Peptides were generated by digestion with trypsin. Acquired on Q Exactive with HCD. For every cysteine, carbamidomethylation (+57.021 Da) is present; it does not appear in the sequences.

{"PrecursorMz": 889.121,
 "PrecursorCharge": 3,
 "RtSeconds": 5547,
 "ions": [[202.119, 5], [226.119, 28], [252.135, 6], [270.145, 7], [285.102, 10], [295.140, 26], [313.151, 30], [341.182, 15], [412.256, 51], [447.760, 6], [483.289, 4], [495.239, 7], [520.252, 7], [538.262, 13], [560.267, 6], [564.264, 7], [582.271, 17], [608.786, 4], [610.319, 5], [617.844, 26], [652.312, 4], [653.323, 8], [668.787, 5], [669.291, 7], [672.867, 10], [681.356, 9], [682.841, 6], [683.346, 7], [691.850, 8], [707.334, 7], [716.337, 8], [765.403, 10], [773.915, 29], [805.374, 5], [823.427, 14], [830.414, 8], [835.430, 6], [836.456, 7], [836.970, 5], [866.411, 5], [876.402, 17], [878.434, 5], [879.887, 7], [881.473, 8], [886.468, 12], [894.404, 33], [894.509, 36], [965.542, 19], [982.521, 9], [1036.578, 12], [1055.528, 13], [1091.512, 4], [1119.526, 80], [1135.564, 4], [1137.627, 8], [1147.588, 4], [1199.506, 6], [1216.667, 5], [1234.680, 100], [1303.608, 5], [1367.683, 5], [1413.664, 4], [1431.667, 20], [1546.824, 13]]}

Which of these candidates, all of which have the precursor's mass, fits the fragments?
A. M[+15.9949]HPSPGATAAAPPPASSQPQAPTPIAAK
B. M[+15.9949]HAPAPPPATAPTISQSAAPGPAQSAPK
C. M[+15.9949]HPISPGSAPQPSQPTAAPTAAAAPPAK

C = M[+15.9949]HPISPGSAPQPSQPTAAPTAAAAPPAK. The b and y ion matches total 1 for A, 1 for B and 21 for C.

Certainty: 0.99
Ions assigned: 226.12 [PQ internal] | 252.14 [PTA-18 internal] | 270.15 [PTA internal] | 285.10 [b2] | 295.14 [QPS-18 internal] | 313.15 [QPS internal] | 341.18 [PTAA internal] | 412.26 [y4] | 447.76 [y10^2+] | 483.29 [y5] | 495.24 [b4] | 538.26 [PQPSQ internal] | 560.27 [b11^2+] | 564.26 [b5-18] | 582.27 [b5] | 617.84 [y14^2+] | 652.31 [b13^2+] | 672.87 [y15-18^2+] | 707.33 [b14-18^2+] | 716.34 [b14^2+] | 765.40 [y17-17^2+] | 773.92 [y17^2+] | 805.37 [b8-18] | 830.41 [b9-64] | 876.40 [b9-18] | 886.47 [y19^2+] | 894.51 [y10] | 965.54 [y11] | 1036.58 [y12] | 1055.53 [b11-64] | 1119.53 [b11] | 1137.63 [y13] | 1216.67 [y14-18] | 1234.68 [y14] | 1303.61 [b13] | 1413.66 [b14-18] | 1431.67 [b14] | 1546.82 [y17]